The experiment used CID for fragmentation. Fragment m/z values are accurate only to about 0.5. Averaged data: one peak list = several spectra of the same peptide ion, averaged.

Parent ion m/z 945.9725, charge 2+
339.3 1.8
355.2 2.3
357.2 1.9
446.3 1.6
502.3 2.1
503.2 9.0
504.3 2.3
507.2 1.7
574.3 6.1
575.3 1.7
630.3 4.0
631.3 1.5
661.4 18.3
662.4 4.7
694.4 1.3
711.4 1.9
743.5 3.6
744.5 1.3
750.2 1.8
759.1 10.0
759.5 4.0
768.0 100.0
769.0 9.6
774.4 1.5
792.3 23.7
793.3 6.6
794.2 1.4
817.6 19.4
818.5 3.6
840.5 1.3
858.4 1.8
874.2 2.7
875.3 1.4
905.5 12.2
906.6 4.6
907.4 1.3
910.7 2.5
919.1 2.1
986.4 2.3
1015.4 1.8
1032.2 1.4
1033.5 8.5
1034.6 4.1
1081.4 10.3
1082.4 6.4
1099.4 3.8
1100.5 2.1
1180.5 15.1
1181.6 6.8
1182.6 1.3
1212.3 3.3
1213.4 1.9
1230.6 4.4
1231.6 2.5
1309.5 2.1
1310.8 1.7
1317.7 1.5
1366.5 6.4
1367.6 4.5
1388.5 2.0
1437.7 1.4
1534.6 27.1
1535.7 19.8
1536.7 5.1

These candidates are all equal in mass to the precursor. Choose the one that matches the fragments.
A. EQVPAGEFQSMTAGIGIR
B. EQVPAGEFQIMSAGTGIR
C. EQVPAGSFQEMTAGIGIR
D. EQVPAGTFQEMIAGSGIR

B fits best. Matches among the b and y ions: 14 for A, 22 for B, 8 for C and 7 for D.

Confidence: near certain, 99%
Assignments: 503.2: y5; 504.3: y5 13C; 574.3: y6; 575.3: y6 13C; 661.4: y7; 662.4: y7 13C; 759.1: y15-H2O^2+; 768.0: y15^2+; 792.3: y8; 793.3: y8 13C; 817.6: y16^2+; 905.5: y9; 906.6: y9 13C; 986.4: b9; 1033.5: y10; 1034.6: y10 13C; 1081.4: b10-H2O; 1099.4: b10; 1100.5: b10 13C; 1180.5: y11; 1181.6: y11 13C; 1230.6: b11; 1231.6: b11 13C; 1309.5: y12; 1366.5: y13; 1367.6: y13 13C; 1388.5: b13; 1534.6: y15; 1535.7: y15 13C